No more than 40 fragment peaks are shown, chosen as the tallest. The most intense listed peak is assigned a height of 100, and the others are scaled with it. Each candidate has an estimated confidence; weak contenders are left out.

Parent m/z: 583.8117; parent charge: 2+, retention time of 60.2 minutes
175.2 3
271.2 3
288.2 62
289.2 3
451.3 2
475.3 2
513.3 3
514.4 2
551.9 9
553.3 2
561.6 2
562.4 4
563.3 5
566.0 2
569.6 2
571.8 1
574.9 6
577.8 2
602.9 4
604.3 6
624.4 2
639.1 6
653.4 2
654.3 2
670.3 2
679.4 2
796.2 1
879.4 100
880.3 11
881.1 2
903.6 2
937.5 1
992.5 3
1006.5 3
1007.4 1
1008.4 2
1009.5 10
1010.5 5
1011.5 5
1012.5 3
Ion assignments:
175.2 → y1+
271.2 → y2-NH3+
288.2 → y2+
475.3 → b2+
563.3 → y4+
574.9 → precursor-H2O++
604.3 → b3+
879.4 → b5+
880.3 → b5+ iso1
992.5 → b6+
Proposed sequence: [TMTpro]-GIEC[Carbamidomethyl]DIR (0.90)
Chemical formula: C42[13C]7H84N12[15N]2O16S; Share of listed intensity explained: 70%; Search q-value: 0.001; Organism: Homo sapiens; Observed mass: 1165.609 Da

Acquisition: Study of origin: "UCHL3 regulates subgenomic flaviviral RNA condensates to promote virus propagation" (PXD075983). This sample is of Homo sapiens origin. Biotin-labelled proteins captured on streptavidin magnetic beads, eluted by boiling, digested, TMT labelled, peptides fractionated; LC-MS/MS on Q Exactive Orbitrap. Sample details: strain: HEK293; material: streptavidin pulldown of cell lysate; extract: biotinylated proteins (BASU proximity labelling, streptavidin enrichment); mixed conditions: ZIKV sfRNA-BoxB or control RNA motif, Zika virus or mock infection. Cleavage enzyme: trypsin. The spectra come from Q Exactive HF, and fragmentation was by CID. Fragment tolerance: 0.5 m/z.